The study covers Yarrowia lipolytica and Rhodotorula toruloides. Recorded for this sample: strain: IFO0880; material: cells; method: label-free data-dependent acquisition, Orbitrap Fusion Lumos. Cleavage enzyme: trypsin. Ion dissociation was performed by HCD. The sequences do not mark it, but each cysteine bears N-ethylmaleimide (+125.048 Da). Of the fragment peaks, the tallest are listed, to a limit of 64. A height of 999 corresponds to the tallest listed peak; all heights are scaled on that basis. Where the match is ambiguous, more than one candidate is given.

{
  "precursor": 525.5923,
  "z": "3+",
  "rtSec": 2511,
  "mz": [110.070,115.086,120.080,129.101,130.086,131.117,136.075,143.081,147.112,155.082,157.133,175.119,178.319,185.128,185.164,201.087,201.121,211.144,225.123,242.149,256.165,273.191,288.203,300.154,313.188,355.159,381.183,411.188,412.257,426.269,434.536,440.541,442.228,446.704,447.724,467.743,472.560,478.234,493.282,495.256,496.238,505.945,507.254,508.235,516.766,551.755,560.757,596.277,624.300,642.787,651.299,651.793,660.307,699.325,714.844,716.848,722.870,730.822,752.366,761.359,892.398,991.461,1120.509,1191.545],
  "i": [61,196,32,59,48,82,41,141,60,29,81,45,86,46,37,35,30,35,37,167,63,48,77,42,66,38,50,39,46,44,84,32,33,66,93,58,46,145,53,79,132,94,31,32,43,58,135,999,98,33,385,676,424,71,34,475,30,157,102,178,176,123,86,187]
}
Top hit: AALQAEVMHEYNAK (99%)
Modified residues: none; Molecular formula: C68H107N19O22S; Calculated monoisotopic mass: 1573.7559 Da; Backbone bonds with an ion: 11 of 13; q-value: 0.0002; Observed mass: 1573.755 Da
Identified fragments: 147.112 = y1, 495.256 = y4, 624.300 = y5, 761.359 = y6, 381.183 = y6(2+), 892.398 = y7, 446.704 = y7(2+), 991.461 = y8, 496.238 = y8(2+), 1120.509 = y9, 560.757 = y9(2+), 1191.545 = y10, 596.277 = y10(2+), 660.307 = y11(2+), 440.541 = y11(3+), 716.848 = y12(2+), 752.366 = y13(2+), 143.081 = b2, 256.165 = b3, 129.101 = y1-18, 130.086 = y1-17, 201.121 = y2-17, 478.234 = y4-17, 551.755 = y9-18(2+), 651.299 = y11-18(2+), 651.793 = y11-17(2+), 115.086 = a2, 157.133 = int AL-28, 185.128 = int AL, 201.087 = int AE, 242.149 = int LQ, 300.154 = int AEV, 313.188 = int ALQ, 442.228 = int LQAE, 110.070 = Imm-H, 136.075 = Imm-Y